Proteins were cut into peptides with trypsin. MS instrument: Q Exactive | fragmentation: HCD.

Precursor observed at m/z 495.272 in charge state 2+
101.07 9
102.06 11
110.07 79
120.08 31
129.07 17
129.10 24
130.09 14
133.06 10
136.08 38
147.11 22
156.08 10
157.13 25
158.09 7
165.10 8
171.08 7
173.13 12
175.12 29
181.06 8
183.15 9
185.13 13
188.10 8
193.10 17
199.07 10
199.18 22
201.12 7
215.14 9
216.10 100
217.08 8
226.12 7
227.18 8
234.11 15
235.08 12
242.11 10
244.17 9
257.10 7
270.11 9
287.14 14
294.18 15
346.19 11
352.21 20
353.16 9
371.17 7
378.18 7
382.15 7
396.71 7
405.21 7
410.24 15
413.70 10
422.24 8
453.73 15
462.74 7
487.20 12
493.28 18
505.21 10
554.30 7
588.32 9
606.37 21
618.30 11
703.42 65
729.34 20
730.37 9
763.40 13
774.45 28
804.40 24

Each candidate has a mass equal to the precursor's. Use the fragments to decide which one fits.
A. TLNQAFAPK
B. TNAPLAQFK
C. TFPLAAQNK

Final answer: B, TNAPLAQFK.

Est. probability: 0.99
Fragment annotation:
y1 147.11
y2 294.18
y3 422.24
y4 493.28
y5 606.37
y6 703.42
y6++ 352.21
y7 774.45
b2 216.10
b3 287.14
y1-H2O 129.10
y1-NH3 130.09
y3-NH3 405.21
b2-NH3 199.07
b3-NH3 270.11
a2 188.10
internal PLAQ 410.24
imm(Q) 101.07
imm(F) 120.08